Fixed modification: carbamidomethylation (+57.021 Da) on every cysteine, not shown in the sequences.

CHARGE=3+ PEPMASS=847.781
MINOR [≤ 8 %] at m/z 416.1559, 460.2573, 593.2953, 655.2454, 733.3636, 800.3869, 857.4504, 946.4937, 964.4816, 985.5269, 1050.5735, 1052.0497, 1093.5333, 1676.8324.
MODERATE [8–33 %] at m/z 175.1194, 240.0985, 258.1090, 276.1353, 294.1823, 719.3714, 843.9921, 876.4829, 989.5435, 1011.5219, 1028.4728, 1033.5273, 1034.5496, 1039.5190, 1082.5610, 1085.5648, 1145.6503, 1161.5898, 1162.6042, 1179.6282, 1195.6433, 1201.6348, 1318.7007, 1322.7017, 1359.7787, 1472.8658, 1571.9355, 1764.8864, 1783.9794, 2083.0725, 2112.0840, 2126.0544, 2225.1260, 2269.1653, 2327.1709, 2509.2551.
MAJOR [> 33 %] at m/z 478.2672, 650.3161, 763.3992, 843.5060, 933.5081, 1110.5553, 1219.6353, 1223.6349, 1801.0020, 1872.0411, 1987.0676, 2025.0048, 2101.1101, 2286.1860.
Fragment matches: 294.1823 (y2), 478.2672 (y4), 593.2953 (y5), 650.3161 (y6), 763.3992 (y7), 876.4829 (y8), 933.5081 (y9), 1034.5496 (y10), 1162.6042 (y12), 1219.6353 (y13), 1318.7007 (y14), 276.1353 (b2), 1039.5190 (b9), 1110.5553 (b10), 1223.6349 (b11), 1322.7017 (b12), 460.2573 (y4-H2O), 1201.6348 (y13-H2O), 1093.5333 (b10-NH3), 1011.5219 (a9), 1082.5610 (a10), 1195.6433 (a11)
Best candidate: FQMAGHK[+43.0058]PVALVGGATGLIGDPSFK
Match confidence: very likely
Modified residues: carbamylation on K7 | Chemical formula: C115H181N31O32S | Theoretical neutral mass: 2540.3210 Da | Matched intensity: 36% | Backbone bonds with an ion: 14 of 24 | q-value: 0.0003 | From protein: Tyrosine--tRNA ligase (tyrS, A0AB37VG51) | Residues: 61-85 | Protein's organism: Enterobacter cloacae | Measured neutral mass: 2540.321 Da | Order not fixed by the main ion series: F1-Q2, M3-V9, G14-A15, P22-S23, F24-K25

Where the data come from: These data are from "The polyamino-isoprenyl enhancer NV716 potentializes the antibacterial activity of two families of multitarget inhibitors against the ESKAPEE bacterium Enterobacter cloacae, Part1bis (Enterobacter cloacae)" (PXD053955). Sample source (organism): Enterobacter cloacae. Sample details: strain: ATCC 23355; material: cell lysate; extract: streptavidin enrichment of click-labelled proteins. Cleavage enzyme: trypsin. Instrument of acquisition: Q Exactive Plus. These are deconvoluted peaks, so an ion of higher charge, the precursor included, can appear at its 1+ m/z.